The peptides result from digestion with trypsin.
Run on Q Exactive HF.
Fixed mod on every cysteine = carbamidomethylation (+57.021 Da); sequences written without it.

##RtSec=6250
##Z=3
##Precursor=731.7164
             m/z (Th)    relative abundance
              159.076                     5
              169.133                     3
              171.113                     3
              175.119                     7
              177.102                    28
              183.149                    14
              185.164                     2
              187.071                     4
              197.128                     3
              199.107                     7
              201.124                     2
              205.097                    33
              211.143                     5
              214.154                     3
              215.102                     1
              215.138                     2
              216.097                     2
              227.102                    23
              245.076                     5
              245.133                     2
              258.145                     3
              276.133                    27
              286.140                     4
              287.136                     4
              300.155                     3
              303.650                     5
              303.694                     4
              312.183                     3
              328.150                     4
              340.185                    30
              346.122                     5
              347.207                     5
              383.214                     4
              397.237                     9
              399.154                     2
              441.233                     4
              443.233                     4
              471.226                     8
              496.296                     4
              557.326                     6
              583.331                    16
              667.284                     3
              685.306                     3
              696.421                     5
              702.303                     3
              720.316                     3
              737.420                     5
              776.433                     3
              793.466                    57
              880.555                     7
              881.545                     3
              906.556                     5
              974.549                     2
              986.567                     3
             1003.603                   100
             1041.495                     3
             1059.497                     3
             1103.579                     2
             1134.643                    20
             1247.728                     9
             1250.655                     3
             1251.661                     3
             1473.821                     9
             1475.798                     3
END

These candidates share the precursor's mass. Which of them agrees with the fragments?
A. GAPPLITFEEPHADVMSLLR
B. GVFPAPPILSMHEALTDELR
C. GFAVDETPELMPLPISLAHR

It is C, GFAVDETPELMPLPISLAHR. b and y ions with a match: 1 for A, 1 for B and 16 for C.

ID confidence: 99%
Assignments: 175.12 = y1, 383.21 = y3, 496.30 = y4, 583.33 = y5, 793.47 = y7, 397.24 = y7++, 906.56 = y8, 1003.60 = y9, 1134.64 = y10, 1247.73 = y11, 1473.82 = y13, 737.42 = y13++, 205.10 = b2, 276.13 = b3, 720.32 = b7, 1059.50 = b10, 776.43 = y7-NH3, 702.30 = b7-H2O, 1041.50 = b10-H2O, 177.10 = a2, 171.11 = internal AV, 183.15 = internal PL-CO, 199.11 = internal TP, 201.12 = internal IS, 211.14 = internal PL, 215.10 = internal VD, 227.10 = internal PE, 245.08 = internal DE, 245.13 = internal LM, 286.14 = internal AVD, 328.15 = internal ETP, 340.19 = internal PEL, 346.12 = internal DET, 441.23 = internal TPEL, 471.23 = internal PELM